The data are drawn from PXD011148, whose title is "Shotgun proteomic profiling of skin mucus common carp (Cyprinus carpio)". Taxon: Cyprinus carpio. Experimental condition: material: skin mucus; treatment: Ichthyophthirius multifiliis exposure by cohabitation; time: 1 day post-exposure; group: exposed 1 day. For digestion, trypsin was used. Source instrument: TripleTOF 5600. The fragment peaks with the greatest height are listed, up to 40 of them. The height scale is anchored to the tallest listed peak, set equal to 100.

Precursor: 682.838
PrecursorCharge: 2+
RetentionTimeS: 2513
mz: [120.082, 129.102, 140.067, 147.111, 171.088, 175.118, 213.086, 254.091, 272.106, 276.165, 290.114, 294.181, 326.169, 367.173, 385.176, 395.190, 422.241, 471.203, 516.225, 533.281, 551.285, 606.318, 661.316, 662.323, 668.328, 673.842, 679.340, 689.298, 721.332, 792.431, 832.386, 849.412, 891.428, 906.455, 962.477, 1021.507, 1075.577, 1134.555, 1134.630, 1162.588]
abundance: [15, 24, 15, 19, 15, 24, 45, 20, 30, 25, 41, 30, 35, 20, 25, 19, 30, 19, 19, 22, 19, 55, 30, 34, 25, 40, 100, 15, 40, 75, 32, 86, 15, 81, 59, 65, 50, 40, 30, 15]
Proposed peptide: ETLDNIQEQFK
How sure: very strong
Lower-ranked matches: none
Theoretical neutral mass: 1363.6620 Da
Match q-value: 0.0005
From protein: Tetraspanin (LOC109063358, A0A8C2E533)
Position in protein: 166-176
Taxon: Cyprinus carpio
Peak identities: 147.111 y1, 294.181 y2, 422.241 y3, 551.285 y4, 679.340 y5, 792.431 y6, 906.455 y7, 1021.507 y8, 129.102 y1-H2O, 533.281 y4-H2O, 662.323 y5-NH3, 213.086 b2-H2O, 326.169 b3-H2O, 668.328 b6-H2O, 673.842 precursor-H2O^2+, 120.082 imm(F)